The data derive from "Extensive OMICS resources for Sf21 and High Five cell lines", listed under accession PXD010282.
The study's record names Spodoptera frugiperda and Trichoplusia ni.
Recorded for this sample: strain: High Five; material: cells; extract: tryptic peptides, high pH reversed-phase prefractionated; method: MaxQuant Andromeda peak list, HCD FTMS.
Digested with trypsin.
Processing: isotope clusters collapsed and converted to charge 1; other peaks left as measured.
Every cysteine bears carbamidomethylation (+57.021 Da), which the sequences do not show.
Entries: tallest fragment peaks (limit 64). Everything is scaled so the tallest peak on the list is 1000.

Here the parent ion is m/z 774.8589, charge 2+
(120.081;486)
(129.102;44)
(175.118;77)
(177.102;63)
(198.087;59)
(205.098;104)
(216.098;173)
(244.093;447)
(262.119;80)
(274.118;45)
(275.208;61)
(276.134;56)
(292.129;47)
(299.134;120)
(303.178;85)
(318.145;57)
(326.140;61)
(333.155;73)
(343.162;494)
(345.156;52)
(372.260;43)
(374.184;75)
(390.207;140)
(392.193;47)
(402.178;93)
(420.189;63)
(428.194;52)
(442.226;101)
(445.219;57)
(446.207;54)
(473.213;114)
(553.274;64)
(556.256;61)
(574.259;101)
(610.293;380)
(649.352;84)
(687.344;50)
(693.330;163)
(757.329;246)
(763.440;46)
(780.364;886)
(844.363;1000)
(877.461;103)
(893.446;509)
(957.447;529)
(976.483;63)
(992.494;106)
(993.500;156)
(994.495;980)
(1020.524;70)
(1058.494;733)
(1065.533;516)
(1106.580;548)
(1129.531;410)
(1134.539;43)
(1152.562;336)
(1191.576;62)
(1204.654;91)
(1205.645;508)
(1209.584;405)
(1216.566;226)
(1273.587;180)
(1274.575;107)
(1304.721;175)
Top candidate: AGFGSATLSM(+15.99)GYSGAR
Probability: 99%
Modifications: oxidation on M10; Molecular formula: C65H101N19O23S; Theoretical neutral mass: 1547.7038 Da; Precursor error: -0.4 ppm; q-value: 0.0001; Source protein: Malate dehydrogenase (LOC113495992, A0A7E5VRR1)
Identified fragments: 120.08 = immonium F; 175.12 = y1; 198.09 = internal-GSA-H2O; 216.10 = internal-GSA; 262.12 = internal-GFG; 274.12 = internal-FGS-H2O; 276.13 = b3; 292.13 = internal-FGS; 303.18 = y3; 333.16 = b4; 390.21 = y4; 392.19 = a5; 402.18 = b5-H2O; 420.19 = b5; 473.21 = b6-H2O; 553.27 = y5; 574.26 = b7-H2O; 610.29 = y6; 687.34 = b8-H2O; 693.33 = y7-CH4SO; 757.33 = y7; 780.36 = y8-CH4SO; 844.36 = y8; 893.45 = y9-CH4SO; 957.45 = y9; 994.50 = y10-CH4SO; 1058.49 = y10; 1065.53 = y11-CH4SO; 1129.53 = y11; 1152.56 = y12-CH4SO; 1209.58 = y13-CH4SO; 1216.57 = y12; 1273.59 = y13